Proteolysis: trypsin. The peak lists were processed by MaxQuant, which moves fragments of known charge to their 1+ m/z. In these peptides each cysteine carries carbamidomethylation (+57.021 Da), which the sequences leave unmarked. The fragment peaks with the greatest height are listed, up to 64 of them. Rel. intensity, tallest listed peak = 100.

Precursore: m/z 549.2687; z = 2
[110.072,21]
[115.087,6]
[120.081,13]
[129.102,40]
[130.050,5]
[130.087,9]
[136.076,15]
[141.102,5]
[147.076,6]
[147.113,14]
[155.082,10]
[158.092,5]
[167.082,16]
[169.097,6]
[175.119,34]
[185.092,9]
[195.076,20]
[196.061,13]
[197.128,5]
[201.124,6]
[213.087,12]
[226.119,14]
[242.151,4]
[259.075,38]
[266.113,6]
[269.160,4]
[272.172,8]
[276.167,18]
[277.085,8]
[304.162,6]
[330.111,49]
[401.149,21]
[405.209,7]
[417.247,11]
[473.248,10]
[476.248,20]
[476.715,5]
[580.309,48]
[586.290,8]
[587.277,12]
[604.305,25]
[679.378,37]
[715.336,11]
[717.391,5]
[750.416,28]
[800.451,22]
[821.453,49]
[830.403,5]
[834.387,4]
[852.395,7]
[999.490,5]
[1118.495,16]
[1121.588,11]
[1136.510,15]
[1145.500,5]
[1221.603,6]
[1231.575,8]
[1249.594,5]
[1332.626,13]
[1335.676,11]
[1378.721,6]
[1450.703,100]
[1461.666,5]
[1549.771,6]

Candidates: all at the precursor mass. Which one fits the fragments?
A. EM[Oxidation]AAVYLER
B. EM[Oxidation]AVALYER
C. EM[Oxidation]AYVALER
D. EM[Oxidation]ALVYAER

Chosen: A (EM[Oxidation]AAVYLER). Matching the b and y ions to the spectrum gives 8 for A, 6 for B, 6 for C and 5 for D.

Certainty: near certain
Annotation:
136.08,Y immonium
158.09,y1-NH3
175.12,y1
213.09,b2-CH4SO
242.15,internal AAV
259.08,b2-H2O
277.09,b2
304.16,y2
330.11,b3-H2O
401.15,b4-H2O
417.25,y3
580.31,y4
679.38,y5
750.42,y6
821.45,y7